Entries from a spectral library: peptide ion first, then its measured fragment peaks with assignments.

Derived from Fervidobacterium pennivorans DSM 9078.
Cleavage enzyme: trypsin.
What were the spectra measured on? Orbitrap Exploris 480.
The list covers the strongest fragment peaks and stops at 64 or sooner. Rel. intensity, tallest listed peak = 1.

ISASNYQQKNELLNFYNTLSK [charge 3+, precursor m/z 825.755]
#1 120.080; 0.25 imm. F
#2 129.102; 0.50 y1-H2O
#3 130.086; 0.10 y1-NH3
#4 133.043; 0.12
#5 136.076; 0.33 imm. Y
#6 147.112; 0.16 y1
#7 159.076; 0.14 int. SA
#8 163.086; 0.12
#9 173.128; 0.49 a2
#10 183.113; 0.49 b2-H2O
#11 183.149; 0.21
#12 200.138; 0.12 int. LN-CO
#13 201.123; 0.57 b2
#14 211.144; 0.15
#15 216.097; 0.11 int. NT
#16 226.529; 0.12
#17 226.560; 0.84
#18 228.134; 0.23 int. LN
#19 229.154; 0.20
#20 234.146; 0.30 y2
#21 254.149; 0.37 b3-H2O
#22 272.070; 0.10
#23 347.230; 0.14 y3
#24 409.244; 0.11
#25 418.208; 0.25
#26 438.198; 0.11
#27 448.273; 0.16 y4
#28 523.216; 0.12
#29 531.266; 0.12
#30 562.318; 0.23 y5
#31 581.272; 0.18
#32 615.287; 0.11
#33 618.296; 0.10 b6-H2O
#34 632.298; 0.22 b11++
#35 662.322; 0.11
#36 725.382; 0.55 y6
#37 737.344; 0.10
#38 808.419; 0.10
#39 809.417; 0.10
#40 872.460; 0.46 y7
#41 911.976; 0.11 y15-NH3++
#42 969.468; 0.16 y8-NH3
#43 986.494; 1.00 y8
#44 1002.513; 0.13 b9-H2O
#45 1063.468; 0.11
#46 1099.577; 0.58 y9
#47 1102.546; 0.15 y18++
#48 1138.079; 0.14 y19++
#49 1138.568; 0.28
#50 1150.545; 0.11
#51 1173.076; 0.20 y20-NH3++
#52 1181.582; 0.27 y20++
#53 1182.096; 0.45
#54 1182.580; 0.35
#55 1212.652; 0.19 y10
#56 1213.661; 0.21 y10 iso1
#57 1246.565; 0.17 b11-NH3
#58 1263.603; 0.18 b11
#59 1264.580; 0.12
#60 1341.706; 0.15 y11
#61 1376.672; 0.13 b12
#62 1455.755; 0.16 y12
#63 1456.744; 0.19
#64 1584.857; 0.10
How sure: near certain

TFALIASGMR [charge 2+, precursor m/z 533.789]
#1 120.081; 0.24 imm. F
#2 129.102; 0.09
#3 130.065; 0.02
#4 130.086; 0.01
#5 136.075; 0.06
#6 145.097; 0.03
#7 147.113; 0.02
#8 148.060; 0.01
#9 157.133; 0.06 int. AL-CO
#10 158.093; 0.03 y1-NH3
#11 159.092; 0.03
#12 173.092; 0.05
#13 173.128; 0.01
#14 175.119; 0.11 y1
#15 176.107; 0.03
#16 177.102; 0.04
#17 183.149; 0.01
#18 185.128; 0.05 int. AL
#19 186.123; 0.01
#20 191.118; 0.04 int. FA-CO
#21 199.180; 0.03 int. LI-CO
#22 201.123; 0.01
#23 215.139; 0.02
#24 219.112; 0.05 int. FA
#25 221.128; 1.00 a2
#26 226.542; 0.04
#27 227.175; 0.02 int. LI
#28 244.129; 0.02
#29 245.127; 0.01
#30 249.123; 0.54 b2
#31 289.132; 0.02 y2-NH3
#32 298.212; 0.02 int. ALI
#33 302.149; 0.03 b3-H2O
#34 306.158; 0.01 y2
#35 316.112; 0.02
#36 320.160; 0.43 b3
#37 332.195; 0.02 int. FAL
#38 334.139; 0.01
#39 346.153; 0.03 y3-NH3
#40 363.179; 0.04 y3
#41 405.250; 0.03 a4
#42 415.234; 0.01 b4-H2O
#43 433.183; 0.03 y4-NH3
#44 433.245; 0.05 b4
#45 446.274; 0.01
#46 450.212; 0.12 y4
#47 504.219; 0.03 y5-NH3
#48 516.298; 0.01
#49 521.249; 0.42 y5
#50 523.248; 0.02
#51 545.340; 0.03
#52 617.320; 0.02
#53 634.333; 0.50 y6
#54 658.426; 0.02
#55 659.419; 0.02
#56 667.314; 0.01
#57 718.383; 0.02
#58 747.417; 0.34 y7
#59 800.447; 0.01 y8-H2O
#60 801.431; 0.01 y8-NH3
#61 818.453; 0.75 y8
#62 821.492; 0.02
#63 892.525; 0.02
#64 965.524; 0.02 y9
How sure: near certain

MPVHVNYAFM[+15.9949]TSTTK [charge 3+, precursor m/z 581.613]
#1 120.081; 0.79 imm. F
#2 129.102; 0.30 y1-H2O
#3 130.086; 0.09 y1-NH3
#4 136.075; 1.00 imm. Y
#5 147.113; 0.20 y1
#6 157.133; 0.57
#7 169.134; 0.12 int. PV-CO
#8 175.119; 0.07
#9 183.149; 0.14
#10 185.129; 0.15
#11 185.164; 0.09
#12 187.108; 0.07
#13 197.128; 0.09 int. PV
#14 209.139; 0.09 int. VH-CO
#15 214.085; 0.10
#16 226.540; 0.31
#17 226.572; 0.16
#18 237.135; 0.15 int. VH
#19 242.114; 0.08
#20 248.160; 0.14 y2
#21 268.166; 0.30
#22 268.959; 0.08
#23 286.177; 0.16
#24 292.661; 0.15
#25 334.188; 0.15 int. PVH
#26 339.674; 0.21 b6++
#27 349.206; 0.07 y3
#28 364.199; 0.06
#29 398.694; 0.06
#30 407.206; 0.24
#31 421.205; 0.10 b7++
#32 433.256; 0.08 int. PVHV
#33 436.240; 0.15 y4
#34 465.227; 0.08 b4
#35 537.287; 0.35 y5
#36 547.298; 0.18 int. PVHVN
#37 564.298; 0.11 b5
#38 584.320; 0.15
#39 620.323; 0.23 y6-CH4SO
#40 666.315; 0.07 y6-H2O
#41 676.333; 0.08 y12-CH4SO++
#42 678.340; 0.27 b6
#43 682.353; 0.07
#44 684.321; 0.27 y6
#45 689.383; 0.08
#46 708.334; 0.09 y12++
#47 710.362; 0.18 int. PVHVNY
#48 767.392; 0.38 y7-CH4SO
#49 774.389; 0.07
#50 774.902; 0.06
#51 780.435; 0.75
#52 781.396; 0.14
#53 806.396; 0.12 y14++
#54 813.400; 0.10
#55 831.392; 0.37 y7
#56 838.434; 0.12 y8-CH4SO
#57 841.407; 0.21 b7
#58 902.432; 0.14 y8
#59 912.441; 0.19 b8
#60 952.436; 0.08
#61 1059.502; 0.07 b9
#62 1115.528; 0.08
#63 1179.550; 0.13 y10
#64 1278.604; 0.06 y11
How sure: near certain